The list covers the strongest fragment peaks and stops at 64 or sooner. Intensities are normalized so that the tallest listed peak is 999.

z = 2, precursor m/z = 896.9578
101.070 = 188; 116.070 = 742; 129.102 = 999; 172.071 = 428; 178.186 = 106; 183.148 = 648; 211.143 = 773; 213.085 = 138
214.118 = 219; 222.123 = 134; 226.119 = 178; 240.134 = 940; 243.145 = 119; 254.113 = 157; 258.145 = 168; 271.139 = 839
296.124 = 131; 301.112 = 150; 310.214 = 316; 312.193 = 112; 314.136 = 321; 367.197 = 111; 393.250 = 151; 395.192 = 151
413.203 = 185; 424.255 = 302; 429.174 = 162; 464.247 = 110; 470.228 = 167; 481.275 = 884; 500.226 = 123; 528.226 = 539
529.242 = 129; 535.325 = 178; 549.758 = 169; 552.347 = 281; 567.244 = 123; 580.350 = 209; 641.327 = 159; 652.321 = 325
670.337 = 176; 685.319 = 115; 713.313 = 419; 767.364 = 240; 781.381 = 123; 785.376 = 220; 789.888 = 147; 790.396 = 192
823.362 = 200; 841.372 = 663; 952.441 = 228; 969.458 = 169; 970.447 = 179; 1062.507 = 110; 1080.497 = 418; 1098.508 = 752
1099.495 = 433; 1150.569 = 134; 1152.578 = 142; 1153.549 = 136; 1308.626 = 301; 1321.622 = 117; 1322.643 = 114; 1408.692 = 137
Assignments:
b2-H2O: 240.13
int(PLVNG): 481.28
int(VNG): 271.14
b10: 1098.51
y1: 116.07
int(PDTVD): 528.23
b10-H2O: 1080.50
b6-H2O: 652.32
int(PDT): 314.14
int(PLV): 310.21
int(PLVN): 424.26
b12: 1308.63
b7-H2O: 767.36
b9-H2O: 952.44
b7: 785.38
b15²⁺ 13C: 790.40
imm Q: 101.07
int(PDTV): 413.20
b9: 970.45
b6: 670.34
b10²⁺: 549.76
b2: 258.15
b4: 470.23
int(DGQQ): 429.17
int(DGQ): 301.11
b15²⁺: 789.89
int(PDT-H2O): 296.12
b15-NH3²⁺: 781.38
Best candidate: EKPDTVDGQQPLVNGVP (almost certain, 99%)
Mods: none
Formula: C77H125N21O28
Calculated monoisotopic mass: 1791.9003 Da
Precursor error: +0.4 ppm
Bonds covered: 9 of 16

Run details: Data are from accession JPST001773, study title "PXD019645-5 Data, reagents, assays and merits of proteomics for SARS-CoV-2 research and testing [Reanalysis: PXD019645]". The proteins had been digested by trypsin. The peptides were measured on Orbitrap Fusion Lumos.